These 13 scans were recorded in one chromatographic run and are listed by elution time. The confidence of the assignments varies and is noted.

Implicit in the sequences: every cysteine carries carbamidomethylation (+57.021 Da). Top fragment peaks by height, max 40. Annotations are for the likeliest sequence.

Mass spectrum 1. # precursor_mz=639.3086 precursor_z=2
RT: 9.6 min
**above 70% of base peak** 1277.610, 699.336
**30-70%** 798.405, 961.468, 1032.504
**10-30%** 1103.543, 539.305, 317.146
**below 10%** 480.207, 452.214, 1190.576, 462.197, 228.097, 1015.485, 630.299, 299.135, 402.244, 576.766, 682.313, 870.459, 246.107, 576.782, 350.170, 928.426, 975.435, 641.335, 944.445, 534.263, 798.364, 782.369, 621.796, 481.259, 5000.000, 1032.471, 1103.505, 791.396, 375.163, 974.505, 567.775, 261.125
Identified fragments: y3 +VQR at 402.244; y4 +H at 539.305; y5 +C at 699.336; y5^2 at 350.170; y6 +V at 798.405; y7 +Y at 961.468; y8 +A at 1032.504; y9 +A at 1103.543; y10 +S at 1190.576; b3 +SSA at 246.107; b4 +A at 317.146; b5 +Y at 480.207; b9 at 975.435; y5-17 at 682.313; y7-17 at 944.445; y8-17 at 1015.485; b3-18 at 228.097; b4-18 at 299.135; b5-18 at 462.197; a5 at 452.214; precursor-18^2 at 630.299; precursor at 1277.610
Candidates:
  SSAAYVCHVQR | 99%
Precursor mass error: +3.4 ppm | Explained intensity: 90% | Bonds covered: 9 of 10 | Stretches of unproven order: Q10-R11

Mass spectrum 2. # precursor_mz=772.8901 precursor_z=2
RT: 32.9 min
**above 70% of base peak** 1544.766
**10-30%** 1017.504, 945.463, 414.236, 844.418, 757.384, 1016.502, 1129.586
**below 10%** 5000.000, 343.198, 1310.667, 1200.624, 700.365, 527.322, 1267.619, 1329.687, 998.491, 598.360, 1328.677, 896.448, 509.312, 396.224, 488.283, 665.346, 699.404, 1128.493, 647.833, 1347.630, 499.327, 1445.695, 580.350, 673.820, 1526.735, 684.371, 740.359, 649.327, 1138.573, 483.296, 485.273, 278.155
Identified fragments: y2 +MK at 278.155; y5 +LEE at 649.327; y8 +RPD at 1017.504; y11^2 +AEE at 673.820; y12 +V at 1445.695; b6 at 684.371; b8 +PD at 896.448; b10 +LE at 1138.573; b11 +E at 1267.619; precursor at 1544.766
Candidates:
  VVAEERPDLEEMK | 90%
Precursor mass error: +6.8 ppm | Explained intensity: 46% | Bonds covered: 7 of 12 | Stretches of unproven order: A3-E5, P7-D8, L9-E10, M12-K13
Probable co-eluting peptide: TIQAIATSGPDNQVK (2+), giving b3 at 343.198; b4 at 414.236; y4 at 488.283; b5 at 527.322; b6 at 598.360; b7 at 699.404; y6 at 700.365; y7 at 757.384; y8 at 844.418; y9 at 945.463; y10 at 1016.502; y11 at 1129.586; y12 at 1200.624; y13 at 1328.677

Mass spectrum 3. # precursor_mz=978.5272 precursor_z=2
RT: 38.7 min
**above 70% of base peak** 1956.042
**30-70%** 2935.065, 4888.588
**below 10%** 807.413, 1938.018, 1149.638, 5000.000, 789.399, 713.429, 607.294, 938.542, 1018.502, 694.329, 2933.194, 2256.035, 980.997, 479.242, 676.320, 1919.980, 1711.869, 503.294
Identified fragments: y4 at 503.294; y6 +PI at 713.429; y8 +PQ at 938.542; y10 +PN at 1149.638; b5 at 479.242; b6 +Q at 607.294; b7 +S at 694.329; b8 +I at 807.413; b10 +PN at 1018.502; y15-17 at 1711.869; b7-18 at 676.320; b8-18 at 789.399; precursor at 1956.042
Candidates:
  GAVNHQSIPNPQPISQLR | 90%
Precursor mass error: +3.1 ppm | Explained intensity: 60% | Bonds covered: 7 of 17 | Stretches of unproven order: G1-H5, P9-N10, P11-Q12, P13-I14, S15-R18

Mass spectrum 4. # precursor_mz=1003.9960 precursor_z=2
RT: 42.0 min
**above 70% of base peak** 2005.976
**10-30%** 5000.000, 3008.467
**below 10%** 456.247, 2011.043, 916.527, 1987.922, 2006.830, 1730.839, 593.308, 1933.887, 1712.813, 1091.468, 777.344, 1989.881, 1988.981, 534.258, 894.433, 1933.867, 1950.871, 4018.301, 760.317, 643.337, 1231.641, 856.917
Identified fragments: y4 at 456.247; y5 +H at 593.308; y8 +PLI at 916.527; y15 at 1730.839; b4 at 534.258; b6 +NE at 777.344; b9 +QAD at 1091.468; y15-18^2 at 856.917; b6-17 at 760.317
Candidates:
  YIQENEQADPLIHPPDK | 90%
Precursor mass error: +1.5 ppm | Explained intensity: 17% | Bonds covered: 6 of 16 | Stretches of unproven order: Y1-I2, Q3-E4, N5-E6, Q7-D9, P10-I12, P14-K17

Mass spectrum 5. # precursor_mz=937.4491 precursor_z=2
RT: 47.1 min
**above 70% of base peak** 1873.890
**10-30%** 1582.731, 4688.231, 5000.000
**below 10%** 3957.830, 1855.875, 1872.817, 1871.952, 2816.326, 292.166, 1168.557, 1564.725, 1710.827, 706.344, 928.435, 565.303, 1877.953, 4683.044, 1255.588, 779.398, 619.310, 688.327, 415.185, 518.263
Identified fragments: y5 at 565.303; y7 +VD at 779.398; y10 +PYE at 1168.557; y14 at 1582.731; y15 +K at 1710.827; b2 +YK at 292.166; b6 at 706.344; y14-18 at 1564.725; b6-18 at 688.327; precursor at 1873.890; internal PDTT at 415.185
Candidates:
  YKPDTTPYEVDLSSMK | 90%
Precursor mass error: +1.1 ppm | Explained intensity: 67% | Bonds covered: 5 of 15 | Stretches of unproven order: P3-T6, P7-E9, V10-D11, L12-K16

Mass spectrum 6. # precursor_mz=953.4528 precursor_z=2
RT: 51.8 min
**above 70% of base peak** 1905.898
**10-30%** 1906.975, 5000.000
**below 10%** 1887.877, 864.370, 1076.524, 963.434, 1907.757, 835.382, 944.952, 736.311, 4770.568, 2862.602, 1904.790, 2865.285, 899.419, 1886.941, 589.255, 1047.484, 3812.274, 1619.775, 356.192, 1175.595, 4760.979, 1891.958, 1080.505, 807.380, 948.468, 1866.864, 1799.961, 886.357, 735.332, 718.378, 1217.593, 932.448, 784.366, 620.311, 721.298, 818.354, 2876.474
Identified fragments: y8 at 807.380; precursor-17^2 at 944.952; precursor at 1905.898
Candidates:
  WIDHYGDVLVESSSGNK | 60%
  none of these | 40%

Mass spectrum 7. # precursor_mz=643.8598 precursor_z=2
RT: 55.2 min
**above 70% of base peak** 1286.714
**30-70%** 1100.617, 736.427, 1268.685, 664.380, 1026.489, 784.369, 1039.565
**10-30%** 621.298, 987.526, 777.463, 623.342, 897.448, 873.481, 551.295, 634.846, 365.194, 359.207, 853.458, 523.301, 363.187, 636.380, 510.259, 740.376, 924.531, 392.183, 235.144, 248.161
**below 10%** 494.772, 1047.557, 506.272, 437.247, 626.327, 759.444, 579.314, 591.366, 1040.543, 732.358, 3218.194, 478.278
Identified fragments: y2 +TK at 248.161; y3 +D at 363.187; y4 +F at 510.259; y5 +L at 623.342; y6 +L at 736.427; y7 +H at 873.481; y7^2 at 437.247; y8 +N at 987.526; y9 +L at 1100.617; b5 at 551.295; b6 +L at 664.380; b7 +L at 777.463; b8 +F at 924.531; b9 +D at 1039.565; b7-18 at 759.444; a5 at 523.301; a6 at 636.380; precursor at 1286.714; internal LNH at 365.194; internal LNHL at 478.278
Candidates:
  SVLNHLLFDTK | 99%
Precursor mass error: +1.6 ppm | Explained intensity: 62% | Bonds covered: 8 of 10 | Stretches of unproven order: S1-V2, T10-K11
Probable co-eluting peptide: YVELYFDSPR (2+), giving y3 at 359.207; b3 at 392.183; y5 at 621.298; y6 at 784.369; y7 at 897.448; y8 at 1026.489

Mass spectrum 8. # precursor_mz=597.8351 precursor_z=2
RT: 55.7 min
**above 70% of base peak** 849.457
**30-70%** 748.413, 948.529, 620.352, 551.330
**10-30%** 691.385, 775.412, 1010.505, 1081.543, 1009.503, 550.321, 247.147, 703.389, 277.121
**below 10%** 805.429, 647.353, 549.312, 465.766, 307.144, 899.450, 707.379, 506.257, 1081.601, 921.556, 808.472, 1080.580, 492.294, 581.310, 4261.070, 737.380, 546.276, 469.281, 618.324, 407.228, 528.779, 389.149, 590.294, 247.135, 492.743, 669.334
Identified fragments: y4 at 492.294; y5 +G at 549.312; y6 +A at 620.352; y7 +A at 691.385; y8 +G at 748.413; y9 +T at 849.457; y10 +V at 948.529; b2 +VF at 247.147; b8 at 703.389; y10-18^2 at 465.766
Candidates:
  VFVTGAAGFIGR | 99%
Precursor mass error: -0.0 ppm | Explained intensity: 55% | Bonds covered: 7 of 11 | Stretches of unproven order: V1-F2, F9-R12

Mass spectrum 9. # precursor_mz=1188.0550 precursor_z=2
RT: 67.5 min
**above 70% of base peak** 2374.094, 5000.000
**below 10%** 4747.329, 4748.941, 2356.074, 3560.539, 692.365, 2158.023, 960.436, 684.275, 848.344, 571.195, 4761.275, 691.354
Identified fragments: b5 at 571.195; b6 +I at 684.275; b8 +YL at 960.436
Candidates:
  TDGCHIYLSTSSLDTEFITSK | 60%
  none of these | 40%

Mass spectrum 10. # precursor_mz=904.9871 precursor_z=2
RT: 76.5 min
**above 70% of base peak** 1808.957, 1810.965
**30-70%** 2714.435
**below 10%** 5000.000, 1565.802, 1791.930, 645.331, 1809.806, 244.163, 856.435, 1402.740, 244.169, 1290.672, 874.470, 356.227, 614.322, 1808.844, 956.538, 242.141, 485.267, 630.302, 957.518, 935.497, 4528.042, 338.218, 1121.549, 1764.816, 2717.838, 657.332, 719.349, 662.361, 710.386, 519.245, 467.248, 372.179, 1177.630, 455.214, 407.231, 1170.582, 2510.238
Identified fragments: y2 +PK at 244.163; y3 +Y at 407.231; y7 at 874.470; y9 +FR at 1177.630; y11^2 +EL at 710.386; b4 at 519.245; b7 +LFR at 935.497; b10^2 +PQE at 645.331; b11 +L at 1402.740; b12 +Y at 1565.802; b5-18 at 614.322; precursor at 1808.957
Candidates:
  FIEELFRPQELYPK | 45%
  FLEEIFRPQELYPK | 45%

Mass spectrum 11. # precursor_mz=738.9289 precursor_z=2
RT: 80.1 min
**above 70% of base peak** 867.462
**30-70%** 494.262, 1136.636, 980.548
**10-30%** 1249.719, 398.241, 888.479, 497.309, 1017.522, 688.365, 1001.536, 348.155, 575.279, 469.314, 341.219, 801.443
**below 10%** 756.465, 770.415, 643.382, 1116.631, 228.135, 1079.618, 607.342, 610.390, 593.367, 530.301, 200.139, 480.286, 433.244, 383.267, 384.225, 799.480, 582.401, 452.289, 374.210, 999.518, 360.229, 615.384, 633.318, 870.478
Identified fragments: y4 at 494.262; y5 +L at 607.342; y6 +Y at 770.415; y7 +P at 867.462; y8 +L at 980.548; y9 +V at 1079.618; y10 +G at 1136.636; y11 +I at 1249.719; b2 +NI at 228.135; b3 +I at 341.219; b4 +G at 398.241; b5 +V at 497.309; b6 +L at 610.390; b5-17 at 480.286; b6-17 at 593.367; a2 at 200.139; a5 at 469.314; a6 at 582.401; internal LPY at 374.210; internal IIGV at 383.267
Candidates:
  NIIGVLPYLPYSK | 99%
Precursor mass error: +3.0 ppm | Explained intensity: 71% | Bonds covered: 8 of 12 | Stretches of unproven order: N1-I2, P10-K13
Probable co-eluting peptide: FAELESILGDIDR (2+), giving b3 at 348.155; y5 at 575.279; y6 at 688.365; y7 at 801.443; y8 at 888.479; y9 at 1017.522

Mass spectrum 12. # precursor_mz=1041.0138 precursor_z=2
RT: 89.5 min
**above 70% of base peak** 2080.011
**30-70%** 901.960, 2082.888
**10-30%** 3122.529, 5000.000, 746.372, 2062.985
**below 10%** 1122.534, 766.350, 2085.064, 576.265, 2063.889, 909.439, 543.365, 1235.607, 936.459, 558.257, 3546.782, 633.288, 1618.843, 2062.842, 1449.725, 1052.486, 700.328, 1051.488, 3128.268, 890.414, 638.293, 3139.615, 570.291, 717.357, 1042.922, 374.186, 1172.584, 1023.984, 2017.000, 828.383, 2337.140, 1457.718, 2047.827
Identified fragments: y5 at 543.365; y10 at 1172.584; y14 at 1618.843; y16^2 +PS at 901.960; b5 at 576.265; b6 +G at 633.288; b7 +I at 746.372; b8 +Y at 909.439; b5-18 at 558.257
Candidates:
  YDPSIGIYGM[Oxidation]DFYVVLGR | 90%
Precursor mass error: +7.4 ppm | Explained intensity: 23% | Bonds covered: 7 of 17 | Stretches of unproven order: Y1-D2, P3-S4, G9-Y13, V14-R18

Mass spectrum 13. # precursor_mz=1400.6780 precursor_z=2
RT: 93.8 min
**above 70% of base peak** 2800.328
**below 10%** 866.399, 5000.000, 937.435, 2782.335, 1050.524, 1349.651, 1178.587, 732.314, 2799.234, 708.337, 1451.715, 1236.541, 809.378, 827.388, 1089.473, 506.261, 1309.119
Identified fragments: y6 at 708.337; y7 +T at 809.378; y8 +G at 866.399; y9 +A at 937.435; y10 +L at 1050.524; y11 +Q at 1178.587; y14 +TTA at 1451.715; b7 at 732.314; b10 +LDE at 1089.473; b11 +F at 1236.541; b8-18 at 827.388; precursor at 2800.328
Candidates:
  SVTDQNSLDEFLTTAQLAGTDFAAER | 90%
Precursor mass error: +7.7 ppm | Explained intensity: 86% | Bonds covered: 10 of 25 | Stretches of unproven order: S1-S7, L8-E10, T13-A15, D21-R26

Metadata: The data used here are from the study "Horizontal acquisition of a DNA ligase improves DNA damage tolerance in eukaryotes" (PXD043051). Taxonomy: Adineta vaga. Cleaved with trypsin. Acquisition instrument: timsTOF Pro.